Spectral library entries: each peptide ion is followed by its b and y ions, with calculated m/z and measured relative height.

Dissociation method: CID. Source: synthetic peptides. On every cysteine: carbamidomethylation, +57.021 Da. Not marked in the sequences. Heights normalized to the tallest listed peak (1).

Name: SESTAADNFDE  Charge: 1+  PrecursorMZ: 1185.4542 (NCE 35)
405.162 = 0.040 = b(4)
476.199 = 0.080 = b(5)
524.199 = 0.120 = y(4)
547.236 = 0.080 = b(6)
639.226 = 0.130 = y(5)
662.263 = 0.160 = b(7)
710.263 = 0.530 = y(6)
776.306 = 0.330 = b(8)
781.300 = 0.260 = y(7)
882.348 = 0.270 = y(8)
923.374 = 1.000 = b(9)
969.380 = 0.620 = y(9)
1038.401 = 0.990 = b(10)
1098.422 = 0.020 = y(10)

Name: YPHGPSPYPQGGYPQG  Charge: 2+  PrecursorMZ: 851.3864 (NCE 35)
301.151 = 0.380 = y(3)
398.182 = 0.010 = b(3)
464.214 = 0.050 = y(4)
578.257 = 0.030 = y(6)
619.783 = 0.030 = b(12)^2
639.289 = 0.100 = b(6)
701.315 = 0.120 = b(13)^2
736.341 = 0.040 = b(7)
749.841 = 0.130 = b(14)^2
769.855 = 0.020 = y(15)^2
803.368 = 0.390 = y(8)
813.870 = 0.520 = b(15)^2
899.405 = 0.370 = b(8)
996.457 = 0.020 = b(9)
1063.484 = 0.080 = y(10)
1124.516 = 0.110 = b(10)
1181.537 = 0.050 = b(11)
1238.559 = 0.080 = b(12)
1304.591 = 0.040 = y(13)
1401.622 = 1.000 = b(13)

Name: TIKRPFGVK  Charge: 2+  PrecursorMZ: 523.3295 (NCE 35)
215.139 = 0.110 = b(2)
246.181 = 0.050 = y(2)
298.698 = 0.020 = b(5)^2
303.203 = 0.070 = y(3)
343.234 = 0.030 = b(3)
352.216 = 0.020 = y(6)^2
372.232 = 0.030 = b(6)^2
400.742 = 0.170 = b(7)^2
416.264 = 0.710 = y(7)^2
450.271 = 0.210 = y(4)
472.806 = 0.190 = y(8)^2
499.335 = 0.310 = b(4)
547.324 = 0.290 = y(5)
596.388 = 0.010 = b(5)
703.425 = 0.500 = y(6)
743.456 = 0.120 = b(6)
800.478 = 0.170 = b(7)
831.520 = 0.910 = y(7)
899.546 = 1.000 = b(8)
944.604 = 0.010 = y(8)

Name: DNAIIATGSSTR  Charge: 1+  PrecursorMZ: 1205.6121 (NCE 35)
414.198 = 0.010 = b(4)
608.300 = 0.010 = y(6)
679.337 = 0.010 = y(7)
792.421 = 0.010 = y(8)
905.505 = 0.010 = y(9)
976.542 = 0.030 = y(10)
1090.585 = 1.000 = y(11)

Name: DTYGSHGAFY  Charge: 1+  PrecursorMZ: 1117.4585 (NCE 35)
594.267 = 0.170 = y(5)
661.258 = 0.210 = b(6)
681.299 = 0.050 = y(6)
718.279 = 0.240 = b(7)
738.321 = 0.130 = y(7)
789.316 = 0.760 = b(8)
901.384 = 0.140 = y(8)
936.385 = 1.000 = b(9)
1002.432 = 0.260 = y(9)

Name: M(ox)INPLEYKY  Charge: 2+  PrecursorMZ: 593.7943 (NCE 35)
182.081 = 0.179 = y(1)
261.127 = 0.322 = b(2)
310.176 = 0.345 = y(2)
375.170 = 0.250 = b(3)
406.713 = 0.012 = y(6)^2
463.735 = 0.071 = y(7)^2
472.222 = 0.083 = b(4)
473.239 = 0.679 = y(3)
503.257 = 0.679 = b(8)^2
520.277 = 0.071 = y(8)^2
585.307 = 0.452 = b(5)
602.282 = 0.131 = y(4)
714.349 = 0.583 = b(6)
715.366 = 0.143 = y(5)
812.419 = 0.607 = y(6)
877.412 = 0.452 = b(7)
926.462 = 1.000 = y(7)
1005.507 = 0.226 = b(8)
1039.546 = 0.012 = y(8)

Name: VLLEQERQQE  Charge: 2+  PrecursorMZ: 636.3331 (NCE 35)
213.160 = 0.100 = b(2)
276.119 = 0.070 = y(2)
326.244 = 0.070 = b(3)
404.178 = 0.040 = y(3)
409.194 = 0.020 = y(6)^2
434.748 = 0.010 = b(7)^2
455.286 = 0.100 = b(4)
473.715 = 0.020 = y(7)^2
498.777 = 0.050 = b(8)^2
530.257 = 0.390 = y(8)^2
560.279 = 0.200 = y(4)
562.807 = 1.000 = b(9)^2
583.345 = 0.070 = b(5)
586.799 = 0.070 = y(9)^2
689.321 = 0.160 = y(5)
712.388 = 0.100 = b(6)
817.380 = 0.210 = y(6)
868.489 = 0.140 = b(7)
946.422 = 0.190 = y(7)
996.547 = 0.210 = b(8)
1059.506 = 0.150 = y(8)
1124.606 = 0.030 = b(9)

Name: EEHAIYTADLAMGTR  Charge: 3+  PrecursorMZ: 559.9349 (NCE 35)
175.119 = 0.020 = y(1)
232.618 = 0.090 = y(4)^2
276.167 = 0.080 = y(2)
324.679 = 0.040 = y(6)^2
333.188 = 0.680 = y(3)
382.192 = 0.040 = y(7)^2
417.711 = 0.040 = y(8)^2
422.695 = 0.040 = b(7)^2
458.214 = 0.130 = b(8)^2
464.229 = 0.730 = y(4)
467.188 = 0.010 = b(4)
468.234 = 0.070 = y(9)^2
515.727 = 0.240 = b(9)^2
535.266 = 0.620 = y(5)
549.766 = 0.090 = y(10)^2
572.269 = 0.340 = b(10)^2
580.273 = 0.030 = b(5)
607.788 = 1.000 = b(11)^2
641.827 = 0.060 = y(12)^2
648.350 = 0.070 = y(6)
673.308 = 0.830 = b(12)^2
701.819 = 0.130 = b(13)^2
710.356 = 0.020 = y(13)^2
743.336 = 0.060 = b(6)
752.343 = 0.110 = b(14)^2
763.377 = 0.140 = y(7)
774.877 = 0.020 = y(14)^2
834.414 = 0.020 = y(8)
844.384 = 0.030 = b(7)
915.421 = 0.050 = b(8)
1030.448 = 0.100 = b(9)
1214.569 = 0.020 = b(11)

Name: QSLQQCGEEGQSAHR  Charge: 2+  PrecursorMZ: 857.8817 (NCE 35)
312.178 = 0.323 = y(2)
329.182 = 0.118 = b(3)
383.215 = 0.177 = y(3)
457.241 = 0.118 = b(4)
470.247 = 0.471 = y(4)
565.736 = 0.059 = y(10)^2
585.299 = 0.118 = b(5)
598.306 = 0.206 = y(5)
629.765 = 0.147 = y(11)^2
655.327 = 0.941 = y(6)
693.794 = 0.147 = y(12)^2
745.330 = 0.088 = b(6)
750.336 = 0.588 = y(13)^2
784.370 = 0.794 = y(7)
793.852 = 0.235 = y(14)^2
913.412 = 0.265 = y(8)
931.394 = 0.088 = b(8)
970.434 = 1.000 = y(9)
1060.436 = 0.177 = b(9)
1117.458 = 0.059 = b(10)
1130.464 = 0.971 = y(10)
1245.516 = 0.147 = b(11)
1258.523 = 0.529 = y(11)
1332.548 = 0.059 = b(12)
1386.582 = 0.118 = y(12)
1403.586 = 0.088 = b(13)
1499.666 = 0.029 = y(13)
1540.645 = 0.206 = b(14)

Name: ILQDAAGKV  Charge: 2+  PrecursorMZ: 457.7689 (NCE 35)
227.175 = 0.340 = b(2)
246.181 = 0.030 = y(2)
303.203 = 0.120 = y(3)
344.685 = 0.150 = y(7)^2
355.234 = 0.130 = b(3)
374.240 = 0.110 = y(4)
399.229 = 0.280 = b(8)^2
401.227 = 0.070 = y(8)^2
445.277 = 0.080 = y(5)
470.261 = 0.040 = b(4)
541.298 = 0.090 = b(5)
560.304 = 0.290 = y(6)
612.335 = 0.130 = b(6)
669.357 = 0.090 = b(7)
688.362 = 1.000 = y(7)
797.452 = 0.210 = b(8)
801.446 = 0.100 = y(8)

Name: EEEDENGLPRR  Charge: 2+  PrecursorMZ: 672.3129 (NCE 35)
259.092 = 0.020 = b(2)
299.693 = 0.010 = y(5)^2
331.220 = 0.010 = y(2)
356.714 = 0.090 = y(6)^2
388.135 = 0.020 = b(3)
421.236 = 1.000 = y(7)^2
428.273 = 0.110 = y(3)
478.749 = 0.260 = y(8)^2
503.162 = 0.020 = b(4)
541.357 = 0.030 = y(4)
543.270 = 0.370 = y(9)^2
585.257 = 0.040 = b(10)^2
598.378 = 0.100 = y(5)
607.792 = 0.260 = y(10)^2
632.205 = 0.120 = b(5)
712.421 = 0.090 = y(6)
746.247 = 0.020 = b(6)
803.269 = 0.030 = b(7)
841.464 = 0.030 = y(7)
916.353 = 0.010 = b(8)
956.491 = 0.020 = y(8)
1169.507 = 0.110 = b(10)

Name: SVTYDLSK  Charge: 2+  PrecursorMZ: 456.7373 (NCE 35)
187.108 = 0.220 = b(2)
288.155 = 0.040 = b(3)
363.687 = 0.040 = y(6)^2
625.319 = 0.070 = y(5)
726.367 = 1.000 = y(6)

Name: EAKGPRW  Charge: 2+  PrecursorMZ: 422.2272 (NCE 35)
201.087 = 0.080 = b(2)
205.097 = 0.140 = y(1)
242.132 = 0.010 = b(5)^2
258.140 = 0.060 = y(4)^2
320.182 = 0.140 = b(6)^2
322.187 = 0.600 = y(5)^2
329.182 = 0.250 = b(3)
357.706 = 0.960 = y(6)^2
361.198 = 0.060 = y(2)
386.203 = 0.160 = b(4)
458.251 = 0.200 = y(3)
483.256 = 0.020 = b(5)
515.273 = 1.000 = y(4)
639.357 = 0.090 = b(6)
643.367 = 0.440 = y(5)
714.405 = 0.030 = y(6)

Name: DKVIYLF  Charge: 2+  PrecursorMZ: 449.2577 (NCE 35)
166.086 = 0.450 = y(1)
244.129 = 0.090 = b(2)
279.170 = 0.490 = y(2)
343.198 = 0.060 = b(3)
366.718 = 0.130 = b(6)^2
391.744 = 0.010 = y(6)^2
442.234 = 0.880 = y(3)
456.282 = 0.740 = b(4)
555.318 = 0.040 = y(4)
619.345 = 0.200 = b(5)
654.386 = 0.180 = y(5)
732.429 = 1.000 = b(6)